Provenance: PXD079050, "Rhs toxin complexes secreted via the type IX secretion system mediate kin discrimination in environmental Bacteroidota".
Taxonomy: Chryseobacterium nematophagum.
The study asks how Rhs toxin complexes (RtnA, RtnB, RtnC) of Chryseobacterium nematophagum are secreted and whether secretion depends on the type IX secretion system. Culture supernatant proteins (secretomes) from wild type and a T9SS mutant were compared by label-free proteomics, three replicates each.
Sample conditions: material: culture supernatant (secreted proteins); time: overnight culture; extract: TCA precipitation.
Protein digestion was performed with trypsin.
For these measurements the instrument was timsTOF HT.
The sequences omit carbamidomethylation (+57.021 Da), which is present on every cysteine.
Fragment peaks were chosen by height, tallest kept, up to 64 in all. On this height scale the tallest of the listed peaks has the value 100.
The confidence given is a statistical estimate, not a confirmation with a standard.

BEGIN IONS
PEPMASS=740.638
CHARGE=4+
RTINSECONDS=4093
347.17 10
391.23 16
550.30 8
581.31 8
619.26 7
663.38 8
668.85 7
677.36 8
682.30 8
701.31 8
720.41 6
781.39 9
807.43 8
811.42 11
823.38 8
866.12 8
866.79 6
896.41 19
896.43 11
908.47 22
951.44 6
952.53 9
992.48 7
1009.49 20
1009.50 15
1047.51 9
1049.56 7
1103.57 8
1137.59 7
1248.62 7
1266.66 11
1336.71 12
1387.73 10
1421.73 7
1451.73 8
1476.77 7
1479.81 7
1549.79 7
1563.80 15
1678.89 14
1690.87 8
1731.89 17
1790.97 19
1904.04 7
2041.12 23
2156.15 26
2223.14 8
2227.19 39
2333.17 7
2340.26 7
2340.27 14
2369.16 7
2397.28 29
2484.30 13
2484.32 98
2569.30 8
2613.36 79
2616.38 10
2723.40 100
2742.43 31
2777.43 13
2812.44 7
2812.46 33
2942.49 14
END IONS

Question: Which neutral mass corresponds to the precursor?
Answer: The neutral mass is 2958.523 Da, from (m/z − 1.00728) × 4.

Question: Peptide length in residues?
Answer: Its length is 26 residues.

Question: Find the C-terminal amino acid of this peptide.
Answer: K (lysine).

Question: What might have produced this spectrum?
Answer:
* FAQESGLADHIILLDAQKLDENFFPK | almost certain, 99%

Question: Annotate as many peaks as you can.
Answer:
347.17 b3
391.23 y3
668.85 y11(2+)
781.39 y6
896.41 y7
952.53 y16(2+)
992.48 y8-NH3
1009.50 y8
1137.59 y9
1248.62 y10-NH3
1451.73 y12
1790.97 y15
1904.04 y16
2041.12 y17
2156.15 y18
2227.19 y19
2340.26 y20
2397.28 y21
2484.32 y22
2569.30 b23
2613.36 y23
2723.40 y24-H2O
2812.46 y25

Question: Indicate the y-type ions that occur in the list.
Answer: y3, y6, y7, y8, y9, y11, y12, y15, y16, y17, y18, y19, y20, y21, y22, y23 and y25.

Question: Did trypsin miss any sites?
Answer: The number of missed sites is 1: after K18.

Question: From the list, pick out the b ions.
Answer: b3 and b23.